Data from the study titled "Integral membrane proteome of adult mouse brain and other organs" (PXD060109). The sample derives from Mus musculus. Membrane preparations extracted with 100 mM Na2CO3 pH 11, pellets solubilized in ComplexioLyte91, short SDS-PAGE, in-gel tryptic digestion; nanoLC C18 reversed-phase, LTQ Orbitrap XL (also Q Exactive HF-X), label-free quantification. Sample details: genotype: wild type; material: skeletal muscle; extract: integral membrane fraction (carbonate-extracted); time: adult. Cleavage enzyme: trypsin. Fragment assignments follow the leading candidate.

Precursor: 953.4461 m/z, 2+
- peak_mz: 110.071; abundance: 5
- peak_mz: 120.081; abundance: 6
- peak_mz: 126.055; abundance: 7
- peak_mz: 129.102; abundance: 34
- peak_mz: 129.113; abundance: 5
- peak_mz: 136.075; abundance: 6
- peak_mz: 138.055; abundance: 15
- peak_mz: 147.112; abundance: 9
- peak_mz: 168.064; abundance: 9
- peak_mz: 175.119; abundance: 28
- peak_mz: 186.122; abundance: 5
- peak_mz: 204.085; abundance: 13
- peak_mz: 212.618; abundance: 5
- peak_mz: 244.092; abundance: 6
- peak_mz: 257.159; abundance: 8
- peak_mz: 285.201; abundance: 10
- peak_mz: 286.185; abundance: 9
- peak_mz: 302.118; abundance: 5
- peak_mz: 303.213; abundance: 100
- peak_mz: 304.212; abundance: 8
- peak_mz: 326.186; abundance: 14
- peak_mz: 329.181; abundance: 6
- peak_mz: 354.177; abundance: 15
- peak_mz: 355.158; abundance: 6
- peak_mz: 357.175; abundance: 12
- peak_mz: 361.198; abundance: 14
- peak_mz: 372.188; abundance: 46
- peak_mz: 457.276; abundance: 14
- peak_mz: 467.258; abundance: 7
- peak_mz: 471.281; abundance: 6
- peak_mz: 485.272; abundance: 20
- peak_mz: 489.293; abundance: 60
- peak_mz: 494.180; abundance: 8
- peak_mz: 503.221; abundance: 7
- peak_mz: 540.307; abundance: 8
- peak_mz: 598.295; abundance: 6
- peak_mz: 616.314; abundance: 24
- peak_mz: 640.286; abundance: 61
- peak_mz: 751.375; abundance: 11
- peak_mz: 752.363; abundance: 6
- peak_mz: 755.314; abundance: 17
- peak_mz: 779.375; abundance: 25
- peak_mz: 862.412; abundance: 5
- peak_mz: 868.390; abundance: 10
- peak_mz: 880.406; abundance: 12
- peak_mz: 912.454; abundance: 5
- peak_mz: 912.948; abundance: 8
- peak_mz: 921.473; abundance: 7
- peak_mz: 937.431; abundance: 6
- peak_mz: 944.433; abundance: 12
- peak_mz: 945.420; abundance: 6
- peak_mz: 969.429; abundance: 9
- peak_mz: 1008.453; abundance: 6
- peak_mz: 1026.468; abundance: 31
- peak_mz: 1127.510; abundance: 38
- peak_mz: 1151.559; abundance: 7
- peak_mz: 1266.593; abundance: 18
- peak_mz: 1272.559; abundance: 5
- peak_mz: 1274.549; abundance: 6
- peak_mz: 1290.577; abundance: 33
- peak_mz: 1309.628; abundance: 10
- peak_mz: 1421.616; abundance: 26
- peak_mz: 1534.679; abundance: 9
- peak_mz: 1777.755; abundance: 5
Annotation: y_1 147.112, y_2 303.213, y_3 489.293, y_4 640.286, y_5 755.314, y_6 868.390, y_7 969.429, y_8 1026.468, y_9 1127.510, y_10 1290.577, y_11 1421.616, y_12 1534.679, y_15 1777.755, b_2 186.122, b_3 257.159, b_4 372.188, b_5 485.272, b_6 616.314, b_7 779.375, b_8 880.406, b_9 937.431, b_11 1151.559, b_12 1266.593, y_1-H2O 129.102, y_2-H2O 285.201, y_2-NH3 286.185, y_3-H2O 471.281, y_8-H2O 1008.453, y_10-H2O 1272.559, b_4-H2O 354.177, b_4-NH3 355.158, b_5-H2O 467.258, b_6-H2O 598.295, b_8-H2O 862.412, a_5 457.276, a_7 751.375, prec-H2O++ 944.433, internal-GAD 244.092, internal-GADI 357.175, internal-C[+47.9847]WR 494.180, imm. R 129.113, imm. Y 136.075
Call: KGADIMYTGTLDC[+47.9847]WRK
How sure: high
Modified residues: trioxidation on C13
Neutral mass: 1904.878 Da